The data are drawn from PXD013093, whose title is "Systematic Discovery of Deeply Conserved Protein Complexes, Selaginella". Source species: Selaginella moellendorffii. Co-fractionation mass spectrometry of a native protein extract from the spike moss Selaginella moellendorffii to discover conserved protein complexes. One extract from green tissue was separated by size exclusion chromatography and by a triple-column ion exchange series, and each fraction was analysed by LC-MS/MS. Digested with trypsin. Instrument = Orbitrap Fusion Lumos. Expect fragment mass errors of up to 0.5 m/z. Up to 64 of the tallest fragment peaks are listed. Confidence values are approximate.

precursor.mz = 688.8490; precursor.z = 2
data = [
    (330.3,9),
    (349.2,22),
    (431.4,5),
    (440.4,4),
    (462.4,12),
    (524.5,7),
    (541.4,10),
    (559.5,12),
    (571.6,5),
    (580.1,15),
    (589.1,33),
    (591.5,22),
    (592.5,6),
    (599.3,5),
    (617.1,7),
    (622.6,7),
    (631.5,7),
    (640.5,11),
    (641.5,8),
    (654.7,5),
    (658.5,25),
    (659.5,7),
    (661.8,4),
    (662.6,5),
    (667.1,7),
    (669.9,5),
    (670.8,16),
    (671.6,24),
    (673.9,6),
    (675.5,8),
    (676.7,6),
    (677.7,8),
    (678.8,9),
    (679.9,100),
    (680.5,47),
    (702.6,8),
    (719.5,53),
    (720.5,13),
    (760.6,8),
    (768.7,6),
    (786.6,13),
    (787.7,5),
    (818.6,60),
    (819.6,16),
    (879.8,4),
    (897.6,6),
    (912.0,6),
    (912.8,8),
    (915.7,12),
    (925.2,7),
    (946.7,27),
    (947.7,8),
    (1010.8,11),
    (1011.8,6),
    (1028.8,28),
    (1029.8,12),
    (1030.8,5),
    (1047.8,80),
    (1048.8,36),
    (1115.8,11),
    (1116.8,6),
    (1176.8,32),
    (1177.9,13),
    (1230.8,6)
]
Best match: SLETQVQELSDK
Confidence: 99%
Chemical formula: C57H97N15O24
Theoretical neutral mass: 1375.6831 Da
Error: +0.3 ppm
Observed mass: 1375.683 Da
Peak assignments: y3 349.2 | y4 462.4 | y5 591.5 | y6 719.5 | y7 818.6 | y8 946.7 | y9 1047.8 | y9++ 524.5 | y10 1176.8 | y10++ 589.1 | b3 330.3 | b4 431.4 | b5 559.5 | b6 658.5 | b7 786.6 | b8 915.7 | b9 1028.8 | b10 1115.8 | b11 1230.8 | y10-H2O++ 580.1 | b5-H2O 541.4 | b6-H2O 640.5 | b7-H2O 768.7 | b8-H2O 897.6 | parent-H2O++ 679.9 | y5 iso1 592.5 | b6 iso1 659.5 | y6 iso1 720.5 | b7 iso1 787.7 | y7 iso1 819.6 | y8 iso1 947.7 | b9 iso1 1029.8 | y9 iso1 1048.8 | b10 iso1 1116.8 | y10 iso1 1177.9